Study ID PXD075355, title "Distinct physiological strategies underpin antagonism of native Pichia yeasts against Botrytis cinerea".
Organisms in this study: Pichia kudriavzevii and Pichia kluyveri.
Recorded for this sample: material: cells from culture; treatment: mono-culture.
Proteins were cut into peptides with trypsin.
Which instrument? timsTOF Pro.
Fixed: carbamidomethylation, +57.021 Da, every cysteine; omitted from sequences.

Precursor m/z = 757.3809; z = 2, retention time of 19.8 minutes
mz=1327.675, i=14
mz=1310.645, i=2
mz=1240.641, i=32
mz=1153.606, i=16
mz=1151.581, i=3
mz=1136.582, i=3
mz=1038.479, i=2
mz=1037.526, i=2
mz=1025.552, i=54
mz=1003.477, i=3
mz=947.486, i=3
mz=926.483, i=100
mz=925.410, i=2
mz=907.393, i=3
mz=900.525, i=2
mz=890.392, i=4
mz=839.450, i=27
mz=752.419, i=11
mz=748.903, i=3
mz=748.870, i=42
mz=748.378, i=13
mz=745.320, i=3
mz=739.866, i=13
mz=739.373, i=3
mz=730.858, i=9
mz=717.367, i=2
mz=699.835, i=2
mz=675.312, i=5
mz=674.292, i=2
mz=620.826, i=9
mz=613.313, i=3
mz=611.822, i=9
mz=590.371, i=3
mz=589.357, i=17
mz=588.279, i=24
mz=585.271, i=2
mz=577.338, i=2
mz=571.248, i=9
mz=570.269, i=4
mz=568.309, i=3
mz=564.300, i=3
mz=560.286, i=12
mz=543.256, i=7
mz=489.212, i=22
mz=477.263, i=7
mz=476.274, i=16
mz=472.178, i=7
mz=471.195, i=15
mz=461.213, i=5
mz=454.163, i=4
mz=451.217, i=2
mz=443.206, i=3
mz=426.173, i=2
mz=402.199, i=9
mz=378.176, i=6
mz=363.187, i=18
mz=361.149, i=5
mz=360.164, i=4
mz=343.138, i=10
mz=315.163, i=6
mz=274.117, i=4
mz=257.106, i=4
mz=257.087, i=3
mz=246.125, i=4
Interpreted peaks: 363.187: y3, 476.274: y4, 589.357: y5, 752.419: y6, 839.450: y7, 926.483: y8, 1025.552: y9, 1153.606: y10, 1240.641: y11, 620.826: y11++, 1327.675: y12, 274.117: b2, 361.149: b3, 489.212: b4, 588.279: b5, 675.312: b6, 925.410: b8, 1038.479: b9, 1151.581: b10, 1136.582: y10-NH3, 568.309: y10-H2O++, 611.822: y11-H2O++, 1310.645: y12-NH3, 343.138: b3-H2O, 471.195: b4-H2O, 472.178: b4-NH3, 570.269: b5-H2O, 571.248: b5-NH3, 745.320: b7-NH3, 907.393: b8-H2O, 246.125: a2, 461.213: a4, 560.286: a5, 748.378: parent-H2O++, 748.870: parent-NH3++, 402.199: int(SSQV), 451.217: int(SSYI)
Top candidate: WSSQVSSYIISEK
Match probability: 99%
Not ruled out: -
PTMs: none
Chemical formula: C68H104N16O23
Error: +0.8 ppm
Share of listed intensity explained: 83%
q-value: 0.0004
Protein: Peptidase A1 domain-containing protein (DAPK24_012900, A0AAV5R0B1)
Protein positions: 386-398
Protein's organism: Pichia kluyveri
Observed mass: 1512.747 Da